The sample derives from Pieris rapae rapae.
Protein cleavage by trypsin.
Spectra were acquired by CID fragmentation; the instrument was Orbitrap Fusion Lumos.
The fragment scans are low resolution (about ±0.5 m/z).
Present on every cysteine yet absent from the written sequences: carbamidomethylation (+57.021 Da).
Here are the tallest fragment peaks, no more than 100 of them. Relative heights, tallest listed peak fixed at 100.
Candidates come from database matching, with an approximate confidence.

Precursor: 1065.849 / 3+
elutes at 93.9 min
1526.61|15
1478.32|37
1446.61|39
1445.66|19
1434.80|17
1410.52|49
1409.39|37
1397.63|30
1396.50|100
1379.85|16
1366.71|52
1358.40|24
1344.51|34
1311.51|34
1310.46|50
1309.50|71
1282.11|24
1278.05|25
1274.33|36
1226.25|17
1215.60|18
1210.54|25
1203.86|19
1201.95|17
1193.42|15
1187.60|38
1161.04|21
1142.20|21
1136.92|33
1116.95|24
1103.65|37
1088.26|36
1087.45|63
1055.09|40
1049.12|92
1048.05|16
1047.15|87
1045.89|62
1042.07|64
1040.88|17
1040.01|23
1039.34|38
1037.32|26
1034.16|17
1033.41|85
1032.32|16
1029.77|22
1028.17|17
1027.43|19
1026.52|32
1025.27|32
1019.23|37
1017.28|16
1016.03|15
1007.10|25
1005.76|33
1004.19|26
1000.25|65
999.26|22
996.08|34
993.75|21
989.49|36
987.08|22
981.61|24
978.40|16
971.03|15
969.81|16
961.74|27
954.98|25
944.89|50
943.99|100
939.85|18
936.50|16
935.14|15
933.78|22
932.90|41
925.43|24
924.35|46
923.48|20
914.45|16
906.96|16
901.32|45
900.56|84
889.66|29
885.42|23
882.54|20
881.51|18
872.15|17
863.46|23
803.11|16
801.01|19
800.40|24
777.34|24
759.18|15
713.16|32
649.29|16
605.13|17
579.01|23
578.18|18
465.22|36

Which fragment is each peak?
465.22,y5
578.18,y6
649.29,y7
777.34,y8
924.35,y9
1087.45,y10
1215.60,y11
1344.51,y12
1445.66,y13
900.56,y16++
943.99,y17++
1000.25,y18++
1396.50,b12
1055.09,b18++
1136.92,b19++
1274.33,b21++
1409.39,b24++
1032.32,b9-NH3
1309.50,b11 or b22++
925.43,y9 isotope
1088.26,y10 isotope
1397.63,b12 isotope

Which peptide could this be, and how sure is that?
IKSALEEDYFLSPEQTEQYFQAISGSSK
How sure: secure

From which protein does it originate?
Uncharacterized protein (PIBRA_LOCUS10767, A0A9P0XFR1, Pieris brassicae), residues 83 to 110; it is shared, with other genes numbering 1.

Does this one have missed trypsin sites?
Count: 1. Location: after K2.